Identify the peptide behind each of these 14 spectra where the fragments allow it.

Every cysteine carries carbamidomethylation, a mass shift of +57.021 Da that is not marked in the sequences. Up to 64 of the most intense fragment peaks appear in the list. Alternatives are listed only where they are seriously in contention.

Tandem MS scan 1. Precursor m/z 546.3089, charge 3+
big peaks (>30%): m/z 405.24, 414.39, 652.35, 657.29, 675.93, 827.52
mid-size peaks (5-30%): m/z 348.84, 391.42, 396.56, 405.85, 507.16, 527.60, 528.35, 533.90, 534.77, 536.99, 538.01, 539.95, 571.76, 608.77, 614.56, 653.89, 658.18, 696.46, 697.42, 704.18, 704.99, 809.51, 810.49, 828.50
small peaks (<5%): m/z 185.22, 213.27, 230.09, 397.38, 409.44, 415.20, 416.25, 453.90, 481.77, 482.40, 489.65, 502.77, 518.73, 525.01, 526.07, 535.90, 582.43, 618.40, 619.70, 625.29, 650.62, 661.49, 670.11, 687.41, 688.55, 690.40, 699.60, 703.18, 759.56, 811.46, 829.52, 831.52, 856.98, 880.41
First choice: none found

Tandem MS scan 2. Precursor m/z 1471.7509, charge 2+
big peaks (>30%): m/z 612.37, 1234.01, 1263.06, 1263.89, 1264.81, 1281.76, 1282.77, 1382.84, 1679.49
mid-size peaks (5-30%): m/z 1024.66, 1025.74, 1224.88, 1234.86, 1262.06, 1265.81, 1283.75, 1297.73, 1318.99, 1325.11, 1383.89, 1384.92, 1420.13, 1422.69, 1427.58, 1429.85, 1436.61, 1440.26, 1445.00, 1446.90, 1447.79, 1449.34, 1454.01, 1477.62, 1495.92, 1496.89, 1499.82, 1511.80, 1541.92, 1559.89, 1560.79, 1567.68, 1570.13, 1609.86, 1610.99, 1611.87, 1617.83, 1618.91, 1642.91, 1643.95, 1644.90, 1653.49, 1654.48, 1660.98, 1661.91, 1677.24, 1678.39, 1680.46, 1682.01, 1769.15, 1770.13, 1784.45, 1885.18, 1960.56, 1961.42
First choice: TGFLGPPLFNESADITPCPGTLTLAVPR with an M+1 precursor (0.90)
Calculated monoisotopic mass: 2940.5055 Da
Annotated peaks: [(1024.66, "y10"), (1025.74, "y10 iso1"), (1224.88, "y23-H2O 2+"), (1234.01, "y23 2+"), (1281.76, "y12"), (1282.77, "y12 iso1"), (1318.99, "y25 2+"), (1382.84, "y13"), (1383.89, "y13 iso1"), (1429.85, "b14-NH3"), (1446.90, "b14"), (1447.79, "b14 iso1"), (1495.92, "y14"), (1496.89, "y14 iso1"), (1541.92, "b15-H2O"), (1559.89, "b15"), (1560.79, "b15 iso1"), (1610.99, "y15"), (1611.87, "y15 iso1"), (1642.91, "b16-H2O"), (1643.95, "b16-H2O iso1"), (1660.98, "b16"), (1661.91, "b16 iso1"), (1682.01, "y16"), (1769.15, "y17"), (1770.13, "y17 iso1")]

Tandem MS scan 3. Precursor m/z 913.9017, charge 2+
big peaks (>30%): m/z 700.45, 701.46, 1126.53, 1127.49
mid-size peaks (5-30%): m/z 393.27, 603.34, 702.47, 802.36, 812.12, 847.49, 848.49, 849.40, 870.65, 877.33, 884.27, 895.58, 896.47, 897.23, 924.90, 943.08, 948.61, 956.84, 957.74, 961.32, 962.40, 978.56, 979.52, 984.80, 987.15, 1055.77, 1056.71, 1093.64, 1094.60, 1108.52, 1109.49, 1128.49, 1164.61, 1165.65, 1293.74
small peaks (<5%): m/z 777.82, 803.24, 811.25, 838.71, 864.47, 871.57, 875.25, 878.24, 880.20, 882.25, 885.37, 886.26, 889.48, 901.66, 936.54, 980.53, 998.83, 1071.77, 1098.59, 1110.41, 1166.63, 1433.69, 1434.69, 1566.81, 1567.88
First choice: VCSWEADMFPPLMSR with an M+1 precursor (0.99)
Calculated monoisotopic mass: 1824.7997 Da
Annotated peaks: [(393.27, "y3"), (603.34, "y5"), (700.45, "y6"), (701.46, "y6 iso1"), (847.49, "y7"), (978.56, "y8"), (979.52, "b8"), (980.53, "b8 iso1"), (1093.64, "y9"), (1094.60, "y9 iso1"), (1098.59, "a9"), (1108.52, "b9-H2O"), (1109.49, "b9-H2O iso1"), (1126.53, "b9"), (1127.49, "b9 iso1"), (1164.61, "y10"), (1165.65, "y10 iso1"), (1293.74, "y11"), (1433.69, "b12"), (1434.69, "b12 iso1"), (1566.81, "y13"), (1567.88, "y13 iso1")]

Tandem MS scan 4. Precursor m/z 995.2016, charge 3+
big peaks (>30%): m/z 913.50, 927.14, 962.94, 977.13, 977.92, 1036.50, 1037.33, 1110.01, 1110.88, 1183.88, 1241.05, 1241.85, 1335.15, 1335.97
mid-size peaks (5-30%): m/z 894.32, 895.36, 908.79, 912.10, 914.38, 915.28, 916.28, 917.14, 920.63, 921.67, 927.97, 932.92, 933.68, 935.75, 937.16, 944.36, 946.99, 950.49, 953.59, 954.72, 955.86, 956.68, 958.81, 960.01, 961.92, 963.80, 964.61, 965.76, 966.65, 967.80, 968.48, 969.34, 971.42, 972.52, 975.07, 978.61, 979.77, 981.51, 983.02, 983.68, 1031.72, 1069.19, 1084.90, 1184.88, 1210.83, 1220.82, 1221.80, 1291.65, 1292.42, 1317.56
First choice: VSQSTDFFFVPLLIINN[Deamidated]ISGVSITDKK (0.35); or VSQSTDFFFVPLLIIN[Deamidated]NISGVSITDKK (0.35); or something unlisted (0.30)
These differ only in where the modification sits.
Annotated peaks under the best match: [(913.50, "y17 2+"), (962.94, "y18 2+"), (1036.50, "y19 2+"), (1069.19, "b19 2+"), (1110.01, "y20 2+"), (1183.88, "y21 2+"), (1241.05, "y22 2+"), (1335.15, "y24 2+")]

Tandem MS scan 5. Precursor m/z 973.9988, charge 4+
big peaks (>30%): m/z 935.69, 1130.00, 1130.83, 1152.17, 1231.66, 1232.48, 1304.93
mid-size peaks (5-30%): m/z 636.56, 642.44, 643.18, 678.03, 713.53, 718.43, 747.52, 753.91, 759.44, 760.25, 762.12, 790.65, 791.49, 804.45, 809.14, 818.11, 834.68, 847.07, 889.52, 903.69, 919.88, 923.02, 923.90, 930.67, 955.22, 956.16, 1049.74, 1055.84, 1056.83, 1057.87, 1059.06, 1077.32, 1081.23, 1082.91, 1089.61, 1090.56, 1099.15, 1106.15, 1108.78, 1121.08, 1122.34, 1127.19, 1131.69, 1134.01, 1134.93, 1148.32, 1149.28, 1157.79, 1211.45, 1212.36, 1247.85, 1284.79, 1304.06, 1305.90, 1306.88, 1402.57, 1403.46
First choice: TVPPHNPSGTTPVDAYPLELLLGPHGTGAVVGTEAEAAR with an M+1 precursor (0.90)
Calculated monoisotopic mass: 3890.9803 Da
Annotated peaks: [(713.53, "y15 2+"), (747.52, "y7"), (762.12, "y16 2+"), (790.65, "y17 2+"), (804.45, "y8"), (818.11, "b16 2+"), (847.07, "y18 2+"), (903.69, "y9 or y19 2+"), (1081.23, "y22 2+"), (1089.61, "b11"), (1090.56, "b11 iso1"), (1130.00, "y23 2+"), (1148.32, "b22-H2O 2+"), (1211.45, "y24 2+"), (1231.66, "y13"), (1232.48, "y13 iso1"), (1402.57, "y28 2+")]

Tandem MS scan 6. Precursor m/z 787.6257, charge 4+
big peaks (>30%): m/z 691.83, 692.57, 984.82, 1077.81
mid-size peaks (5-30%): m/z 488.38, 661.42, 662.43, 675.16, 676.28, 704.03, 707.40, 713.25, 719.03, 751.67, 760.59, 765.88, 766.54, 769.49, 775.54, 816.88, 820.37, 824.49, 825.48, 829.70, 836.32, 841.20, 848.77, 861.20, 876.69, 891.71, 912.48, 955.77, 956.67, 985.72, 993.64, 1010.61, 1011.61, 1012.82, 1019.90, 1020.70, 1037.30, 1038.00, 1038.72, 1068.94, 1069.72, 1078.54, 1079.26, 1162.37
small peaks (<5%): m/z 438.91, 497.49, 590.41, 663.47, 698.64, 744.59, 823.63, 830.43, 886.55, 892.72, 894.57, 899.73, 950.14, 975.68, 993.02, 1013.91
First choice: KQEIYMTVDAGETMLLVDYDRNDADIK with an M+1 precursor (0.85); or something unlisted (0.15)
Calculated monoisotopic mass: 3145.4948 Da
Annotated peaks: [(719.03, "y12 2+ or y19 3+"), (775.54, "y13 2+"), (841.20, "y14 2+"), (891.71, "y15 2+"), (894.57, "b7"), (912.48, "b16 2+"), (984.82, "y17 2+"), (993.64, "b8"), (1010.61, "b18-H2O 2+"), (1077.81, "y19 2+")]

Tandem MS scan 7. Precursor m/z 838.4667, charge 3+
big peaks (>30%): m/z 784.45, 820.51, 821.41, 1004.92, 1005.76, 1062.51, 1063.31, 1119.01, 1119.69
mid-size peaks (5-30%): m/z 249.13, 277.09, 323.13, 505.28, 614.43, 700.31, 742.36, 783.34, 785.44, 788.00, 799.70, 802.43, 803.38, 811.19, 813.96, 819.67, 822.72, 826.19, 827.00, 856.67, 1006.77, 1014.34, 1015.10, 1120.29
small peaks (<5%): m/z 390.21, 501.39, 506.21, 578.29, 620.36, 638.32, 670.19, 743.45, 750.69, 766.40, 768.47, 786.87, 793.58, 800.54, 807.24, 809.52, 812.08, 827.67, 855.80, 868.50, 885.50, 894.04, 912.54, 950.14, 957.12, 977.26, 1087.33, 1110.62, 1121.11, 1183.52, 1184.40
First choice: FEIDPSILVSDAKELQILVLNR with an M+1 precursor (0.80); or FEIDPSILVSDAKELQ[Deamidated]ILVLNR (0.20)
The 1 Da shift has two readings: isotope or deamidation.
Annotated peaks under the best match: [(249.13, "a2"), (277.09, "b2"), (390.21, "b3"), (501.39, "y4"), (505.28, "b4"), (614.43, "y5"), (784.45, "b7-H2O"), (785.44, "b7-H2O iso1"), (799.70, "y14 2+"), (802.43, "b7"), (803.38, "b7 iso1"), (820.51, "b15-H2O 2+"), (912.54, "y16 2+"), (950.14, "b17 2+"), (1004.92, "y18 2+"), (1014.34, "b9"), (1062.51, "y19 2+"), (1119.01, "y20 2+")]

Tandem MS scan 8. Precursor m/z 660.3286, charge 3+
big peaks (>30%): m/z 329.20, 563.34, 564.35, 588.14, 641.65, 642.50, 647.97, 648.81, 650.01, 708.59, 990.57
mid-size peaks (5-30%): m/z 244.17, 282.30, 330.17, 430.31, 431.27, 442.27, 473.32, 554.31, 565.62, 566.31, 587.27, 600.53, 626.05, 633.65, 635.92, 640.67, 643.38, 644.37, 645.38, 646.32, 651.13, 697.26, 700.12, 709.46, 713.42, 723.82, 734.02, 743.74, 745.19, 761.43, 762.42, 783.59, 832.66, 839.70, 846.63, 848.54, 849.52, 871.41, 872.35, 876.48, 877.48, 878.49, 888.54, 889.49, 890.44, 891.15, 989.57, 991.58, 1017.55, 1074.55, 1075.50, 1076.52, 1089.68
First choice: ADQPAANYWISVVPQYR with an M+1 precursor (0.80); or something unlisted (0.20)
Annotated peaks: [(282.30, "y4 2+"), (554.31, "b6"), (563.34, "y4"), (564.35, "y4 iso1"), (645.38, "y5-NH3"), (708.59, "b13 2+"), (761.43, "y6"), (762.42, "y6 iso1"), (832.66, "y14 2+"), (848.54, "y7"), (849.52, "y7 iso1"), (1017.55, "b9")]

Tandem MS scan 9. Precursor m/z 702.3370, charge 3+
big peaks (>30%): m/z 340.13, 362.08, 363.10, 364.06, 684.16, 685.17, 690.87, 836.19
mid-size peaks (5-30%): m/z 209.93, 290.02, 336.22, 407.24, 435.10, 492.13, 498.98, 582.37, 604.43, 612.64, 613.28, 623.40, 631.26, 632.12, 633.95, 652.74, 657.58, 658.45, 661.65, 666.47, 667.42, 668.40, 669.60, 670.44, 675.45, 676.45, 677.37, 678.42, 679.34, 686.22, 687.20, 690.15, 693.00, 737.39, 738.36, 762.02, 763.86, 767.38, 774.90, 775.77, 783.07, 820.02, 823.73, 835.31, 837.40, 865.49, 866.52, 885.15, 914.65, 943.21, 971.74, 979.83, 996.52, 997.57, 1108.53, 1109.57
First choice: GYDVFNALDLMQNESFLK with an M+1 precursor (0.99)
Calculated monoisotopic mass: 2102.9983 Da
Annotated peaks: [(336.22, "b3"), (407.24, "y3"), (435.10, "b4"), (582.37, "b5"), (613.28, "y10 2+"), (623.40, "y5"), (669.60, "y11 2+"), (675.45, "b12-H2O 2+"), (679.34, "b6-NH3"), (684.16, "b12 2+"), (737.39, "y6"), (738.36, "y6 iso1"), (762.02, "y13 2+"), (767.38, "b7"), (835.31, "y14 2+"), (865.49, "y7"), (866.52, "y7 iso1"), (885.15, "y15 2+"), (979.83, "b17 2+"), (996.52, "y8"), (997.57, "y8 iso1"), (1108.53, "b10")]

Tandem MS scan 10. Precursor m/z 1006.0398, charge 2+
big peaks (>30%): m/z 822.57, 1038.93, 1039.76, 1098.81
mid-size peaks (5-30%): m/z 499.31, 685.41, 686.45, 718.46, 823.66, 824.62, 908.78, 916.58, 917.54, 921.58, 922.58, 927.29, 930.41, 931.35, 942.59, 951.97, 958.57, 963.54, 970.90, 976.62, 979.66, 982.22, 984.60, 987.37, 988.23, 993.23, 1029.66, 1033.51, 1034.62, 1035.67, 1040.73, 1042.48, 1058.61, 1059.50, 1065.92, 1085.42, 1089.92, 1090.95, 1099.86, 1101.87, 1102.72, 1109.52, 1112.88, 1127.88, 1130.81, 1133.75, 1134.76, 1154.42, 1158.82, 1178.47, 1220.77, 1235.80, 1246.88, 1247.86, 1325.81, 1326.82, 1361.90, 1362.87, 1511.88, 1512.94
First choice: LGTDYVDLVLVHWPGVAR with an M+1 precursor (0.90)
Calculated monoisotopic mass: 2009.0734 Da
Annotated peaks: [(499.31, "y5"), (685.41, "y6"), (686.45, "y6 iso1"), (822.57, "y7"), (921.58, "y8"), (922.58, "y8 iso1"), (958.57, "b9-H2O"), (976.62, "b9"), (1034.62, "y9"), (1035.67, "y9 iso1"), (1133.75, "y10"), (1246.88, "y11"), (1247.86, "y11 iso1"), (1325.81, "b12"), (1326.82, "b12 iso1"), (1361.90, "y12"), (1511.88, "b13"), (1512.94, "b13 iso1")]

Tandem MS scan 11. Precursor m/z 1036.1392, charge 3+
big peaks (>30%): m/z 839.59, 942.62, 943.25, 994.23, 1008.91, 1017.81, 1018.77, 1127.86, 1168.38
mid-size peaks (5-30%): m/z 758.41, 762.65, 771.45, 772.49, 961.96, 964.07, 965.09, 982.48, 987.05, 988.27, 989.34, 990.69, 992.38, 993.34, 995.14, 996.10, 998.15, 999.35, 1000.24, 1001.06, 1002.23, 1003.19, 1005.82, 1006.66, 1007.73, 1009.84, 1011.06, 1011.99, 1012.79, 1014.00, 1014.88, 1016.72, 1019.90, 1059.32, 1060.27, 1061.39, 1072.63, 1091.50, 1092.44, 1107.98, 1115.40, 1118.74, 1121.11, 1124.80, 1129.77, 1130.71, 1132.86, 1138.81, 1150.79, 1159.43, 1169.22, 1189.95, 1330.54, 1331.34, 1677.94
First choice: unknown

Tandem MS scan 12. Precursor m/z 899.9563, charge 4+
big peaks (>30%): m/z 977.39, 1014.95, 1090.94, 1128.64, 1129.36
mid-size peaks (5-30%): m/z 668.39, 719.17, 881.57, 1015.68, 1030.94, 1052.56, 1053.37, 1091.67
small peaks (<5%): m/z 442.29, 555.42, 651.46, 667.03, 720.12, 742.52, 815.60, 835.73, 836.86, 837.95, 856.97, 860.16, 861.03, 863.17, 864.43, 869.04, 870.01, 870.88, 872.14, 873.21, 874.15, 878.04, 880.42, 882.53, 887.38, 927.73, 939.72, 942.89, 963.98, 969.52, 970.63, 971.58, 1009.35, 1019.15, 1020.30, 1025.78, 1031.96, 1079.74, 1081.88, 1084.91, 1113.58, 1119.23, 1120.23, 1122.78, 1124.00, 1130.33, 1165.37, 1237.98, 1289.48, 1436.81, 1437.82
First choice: NVLDIIPATGKPNTIGDGWGALPNKWEYAGSQGR with an M+1 precursor (0.55); or NVLDIIPATGKPNTIGDGWGALPN[Deamidated]KWEYAGSQGR (0.20); or NVLDIIPATGKPN[Deamidated]TIGDGWGALPNKWEYAGSQGR (0.05)
The 1 Da shift has two readings: isotope or deamidation.
Annotated peaks under the best match: [(442.29, "b4"), (555.42, "b5"), (668.39, "b6"), (1014.95, "y29 3+"), (1052.56, "y30 3+"), (1090.94, "y31 3+"), (1122.78, "b11"), (1128.64, "y32 3+")]

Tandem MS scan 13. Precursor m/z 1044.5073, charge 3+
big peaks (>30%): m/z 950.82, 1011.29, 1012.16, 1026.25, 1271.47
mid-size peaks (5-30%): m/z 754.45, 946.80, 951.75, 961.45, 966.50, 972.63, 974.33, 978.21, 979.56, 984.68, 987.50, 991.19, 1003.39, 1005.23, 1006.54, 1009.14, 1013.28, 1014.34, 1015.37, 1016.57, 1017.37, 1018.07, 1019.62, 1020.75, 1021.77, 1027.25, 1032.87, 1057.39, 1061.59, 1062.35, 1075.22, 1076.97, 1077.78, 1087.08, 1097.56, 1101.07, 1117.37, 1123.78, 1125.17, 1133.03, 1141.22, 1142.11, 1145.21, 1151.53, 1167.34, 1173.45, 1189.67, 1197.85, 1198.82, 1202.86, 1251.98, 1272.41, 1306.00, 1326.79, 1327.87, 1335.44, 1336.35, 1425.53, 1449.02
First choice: SFNLQFLQEEFQIGAEHVEALYQYAR with an M+1 precursor (0.50); or something unlisted (0.50)
Annotated peaks: [(961.45, "b8-NH3"), (1076.97, "y18 2+"), (1141.22, "y19 2+"), (1197.85, "y20 2+"), (1271.47, "y21 2+"), (1335.44, "y22 2+")]

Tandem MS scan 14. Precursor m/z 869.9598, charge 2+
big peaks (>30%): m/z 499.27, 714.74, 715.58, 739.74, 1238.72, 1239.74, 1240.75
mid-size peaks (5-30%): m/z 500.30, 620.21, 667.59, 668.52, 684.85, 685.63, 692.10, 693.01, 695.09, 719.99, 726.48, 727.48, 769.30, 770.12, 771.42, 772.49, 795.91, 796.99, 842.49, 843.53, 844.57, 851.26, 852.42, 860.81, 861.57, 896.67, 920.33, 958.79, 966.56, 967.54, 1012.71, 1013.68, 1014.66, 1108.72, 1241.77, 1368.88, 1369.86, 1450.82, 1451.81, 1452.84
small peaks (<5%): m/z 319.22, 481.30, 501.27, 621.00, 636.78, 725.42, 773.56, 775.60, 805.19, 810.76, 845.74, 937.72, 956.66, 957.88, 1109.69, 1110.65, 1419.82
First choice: KASPDPEGLAPLLEGSR with an M+2 precursor (0.99)
Calculated monoisotopic mass: 1735.9105 Da
Annotated peaks: [(319.22, "y3"), (481.30, "b5-H2O"), (499.27, "b5"), (500.30, "b5 iso1"), (620.21, "y12 2+"), (725.42, "b7"), (769.30, "y15 2+"), (771.42, "y7"), (795.91, "y16-H2O 2+"), (805.19, "y16 2+"), (842.49, "y8"), (860.81, "parent-NH3 2+"), (937.72, "y9-H2O"), (966.56, "b10"), (1012.71, "y10"), (1238.72, "y12"), (1450.82, "y14")]

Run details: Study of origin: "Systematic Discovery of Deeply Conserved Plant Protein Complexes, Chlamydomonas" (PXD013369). Sample source (organism): Chlamydomonas reinhardtii. The sample: run type: fraction series; strain: UTEX 2337 (cell wall-less); material: whole cells; extract: nuclear extract (CelLytic PN kit); method: size exclusion fractionation (BioSep-SEC-s4000), Orbitrap Fusion; fraction: 34. The enzyme used for digestion was trypsin. The fragment scans are low resolution (about ±0.5 m/z).